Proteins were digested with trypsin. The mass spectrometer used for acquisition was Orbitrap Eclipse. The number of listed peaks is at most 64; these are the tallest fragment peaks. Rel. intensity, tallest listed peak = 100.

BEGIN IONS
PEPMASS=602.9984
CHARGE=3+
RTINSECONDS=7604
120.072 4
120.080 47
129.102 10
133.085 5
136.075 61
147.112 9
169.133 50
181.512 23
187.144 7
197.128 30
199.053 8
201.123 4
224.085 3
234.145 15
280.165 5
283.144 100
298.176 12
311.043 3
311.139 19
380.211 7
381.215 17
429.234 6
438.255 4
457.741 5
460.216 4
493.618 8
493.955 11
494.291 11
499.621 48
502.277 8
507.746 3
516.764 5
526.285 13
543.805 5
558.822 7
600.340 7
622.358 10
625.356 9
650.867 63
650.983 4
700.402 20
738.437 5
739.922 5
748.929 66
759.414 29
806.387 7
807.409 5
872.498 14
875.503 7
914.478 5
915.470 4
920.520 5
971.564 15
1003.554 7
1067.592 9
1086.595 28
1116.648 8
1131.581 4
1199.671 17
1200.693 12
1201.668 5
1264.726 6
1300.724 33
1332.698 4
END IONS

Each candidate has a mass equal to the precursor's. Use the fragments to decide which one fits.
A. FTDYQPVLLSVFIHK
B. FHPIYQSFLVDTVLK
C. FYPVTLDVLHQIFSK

Option C: FYPVTLDVLHQIFSK.

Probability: 0.99
Peak labels:
120.080 immonium F
129.102 y1-H2O
136.075 immonium Y
147.112 y1
169.133 int(PV-CO)
197.128 int(PV)
201.123 int(VT)
234.145 y2
280.165 int(PVT-H2O)
283.144 a2
298.176 int(PVT)
311.139 b2
380.211 y6++
381.215 y3
429.234 int(VTLD)
494.291 y4
499.621 y13+++
526.285 int(PVTLD)
543.805 y9++
600.340 y10++
622.358 y5
625.356 int(PVTLDV)
650.867 y11++
700.402 y12++
739.922 y13-H2O++
748.929 y13++
759.414 y6
872.498 y7
971.564 y8
1086.595 y9
1199.671 y10
1300.724 y11